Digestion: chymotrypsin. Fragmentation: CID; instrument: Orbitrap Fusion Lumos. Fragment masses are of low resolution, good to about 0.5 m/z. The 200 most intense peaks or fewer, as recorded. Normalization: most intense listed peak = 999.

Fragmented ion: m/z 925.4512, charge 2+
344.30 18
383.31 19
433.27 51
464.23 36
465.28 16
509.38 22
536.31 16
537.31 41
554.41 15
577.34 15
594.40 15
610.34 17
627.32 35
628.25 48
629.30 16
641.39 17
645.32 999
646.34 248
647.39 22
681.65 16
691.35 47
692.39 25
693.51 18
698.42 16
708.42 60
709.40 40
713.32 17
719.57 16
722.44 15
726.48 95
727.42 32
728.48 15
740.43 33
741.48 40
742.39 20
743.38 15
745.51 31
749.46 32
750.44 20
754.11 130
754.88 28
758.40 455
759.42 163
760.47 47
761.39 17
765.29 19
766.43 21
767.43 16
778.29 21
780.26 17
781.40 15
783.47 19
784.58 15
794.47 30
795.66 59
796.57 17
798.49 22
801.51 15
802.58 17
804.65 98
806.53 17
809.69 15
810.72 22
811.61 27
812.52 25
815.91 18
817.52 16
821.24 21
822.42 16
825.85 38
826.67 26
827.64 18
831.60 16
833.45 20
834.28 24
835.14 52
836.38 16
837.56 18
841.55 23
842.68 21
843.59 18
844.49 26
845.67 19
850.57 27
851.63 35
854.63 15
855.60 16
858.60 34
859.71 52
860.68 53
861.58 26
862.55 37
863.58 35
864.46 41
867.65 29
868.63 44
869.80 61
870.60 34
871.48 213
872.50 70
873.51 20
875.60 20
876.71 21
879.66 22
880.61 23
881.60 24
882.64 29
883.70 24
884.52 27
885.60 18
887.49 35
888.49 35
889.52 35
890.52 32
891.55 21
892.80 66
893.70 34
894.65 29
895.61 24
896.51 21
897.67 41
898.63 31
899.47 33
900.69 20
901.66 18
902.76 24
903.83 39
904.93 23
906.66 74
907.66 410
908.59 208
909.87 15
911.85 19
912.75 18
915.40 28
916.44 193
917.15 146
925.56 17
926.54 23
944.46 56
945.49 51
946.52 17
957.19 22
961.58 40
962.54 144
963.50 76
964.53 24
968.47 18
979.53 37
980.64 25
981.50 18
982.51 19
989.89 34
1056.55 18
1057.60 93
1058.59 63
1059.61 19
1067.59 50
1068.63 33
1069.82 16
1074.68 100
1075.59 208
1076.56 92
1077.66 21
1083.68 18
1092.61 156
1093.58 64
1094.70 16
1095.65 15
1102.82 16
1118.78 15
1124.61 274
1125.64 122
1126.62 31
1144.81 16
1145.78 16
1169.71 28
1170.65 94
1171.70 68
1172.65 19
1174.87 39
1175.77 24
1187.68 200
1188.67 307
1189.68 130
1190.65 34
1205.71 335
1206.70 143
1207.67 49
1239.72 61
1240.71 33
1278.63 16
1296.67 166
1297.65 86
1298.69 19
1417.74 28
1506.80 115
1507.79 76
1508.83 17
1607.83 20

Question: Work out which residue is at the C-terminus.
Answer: Tyrosine (Y)

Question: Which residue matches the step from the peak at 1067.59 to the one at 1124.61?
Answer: It works out to 57.02, which fits glycine (G) (residue mass 57.02).

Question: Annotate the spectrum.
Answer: 433.27: y3 +NHY | 645.32: y5 +PD | 758.40: y6 +L | 871.48: y7 +L | 1067.59: y9 +PV | 1124.61: y10 +G | 1239.72: y11 +D | 1296.67: y12 +G | 1506.80: y14 +PI | 754.11: y14++ | 804.65: y15++ +T | 726.48: b7 | 979.53: b10 +GPV | 1092.61: b11 +L | 1205.71: b12 +L | 1417.74: b14 +PD | 627.32: y5-H2O | 628.25: y5-NH3 | 537.31: b5-NH3 | 708.42: b7-H2O | 766.43: b8-NH3 | 961.58: b10-H2O | 962.54: b10-NH3 | 1074.68: b11-H2O | 1075.59: b11-NH3 | 1187.68: b12-H2O | 1188.67: b12-NH3 | 916.44: precursor-H2O++ | 629.30: y5-NH3 iso1 | 646.34: y5 iso1 | 727.42: b7 iso1 | 759.42: y6 iso1 | 872.50: y7 iso1 | 963.50: b10-NH3 iso1 | 980.64: b10 iso1 | 1068.63: y9 iso1 | 1076.56: b11-NH3 iso1 | 1093.58: b11 iso1 | 1125.64: y10 iso1 | 1189.68: b12-NH3 iso1 | 1206.70: b12 iso1 | 1240.71: y11 iso1 | 1297.65: y12 iso1 | 1507.79: y14 iso1

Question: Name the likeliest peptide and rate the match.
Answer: QNTPIGDGPVLLPDNHY [very strong, 99%]

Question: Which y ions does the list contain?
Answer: y3, y5, y6, y7, y9, y10, y11, y12, y14 and y15.

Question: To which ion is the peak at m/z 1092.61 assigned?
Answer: m/z 1092.61 is b11: the first 11 residues (QNTPIGDGPVL), charge 1+.